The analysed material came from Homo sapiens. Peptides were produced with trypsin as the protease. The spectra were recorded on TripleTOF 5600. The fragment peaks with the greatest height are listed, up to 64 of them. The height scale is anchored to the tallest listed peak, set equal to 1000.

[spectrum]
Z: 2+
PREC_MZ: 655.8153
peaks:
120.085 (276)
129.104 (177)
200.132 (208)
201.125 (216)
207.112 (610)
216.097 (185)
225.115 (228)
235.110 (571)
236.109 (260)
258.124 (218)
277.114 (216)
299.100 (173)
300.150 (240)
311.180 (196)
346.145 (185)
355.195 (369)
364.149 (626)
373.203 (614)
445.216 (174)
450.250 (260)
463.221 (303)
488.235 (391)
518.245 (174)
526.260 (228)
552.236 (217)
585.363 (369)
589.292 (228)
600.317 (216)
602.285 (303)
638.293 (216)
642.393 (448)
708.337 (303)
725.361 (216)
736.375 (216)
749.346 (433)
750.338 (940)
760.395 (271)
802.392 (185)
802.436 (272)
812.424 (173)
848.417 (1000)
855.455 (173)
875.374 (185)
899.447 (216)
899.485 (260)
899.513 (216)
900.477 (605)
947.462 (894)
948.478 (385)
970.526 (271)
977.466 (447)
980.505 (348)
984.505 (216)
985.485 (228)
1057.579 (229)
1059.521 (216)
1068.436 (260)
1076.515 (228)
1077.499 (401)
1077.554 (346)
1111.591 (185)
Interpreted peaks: 373.203 [y3 +PEK] | 488.235 [y4 +D] | 602.285 [y5 +N] | 749.346 [y6 +F] | 848.417 [y7 +V] | 1076.515 [y9 +EV] | 235.110 [b2 +SF] | 364.149 [b3 +E] | 463.221 [b4 +V] | 355.195 [y3-H2O] | 346.145 [b3-H2O] | 445.216 [b4-H2O] | 207.112 [a2]
Putative IDs: {"SFEVVFNDPEK": "almost certain"}
Mods: none | Chemical formula: C60H87N13O20 | Monoisotopic mass: 1309.6190 Da | Precursor error: -2.3 ppm | Matched intensity: 30% | Backbone bonds with an ion: 7 of 10 | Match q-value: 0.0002 | Protein's organism: Homo sapiens | Neutral mass: 1309.616 Da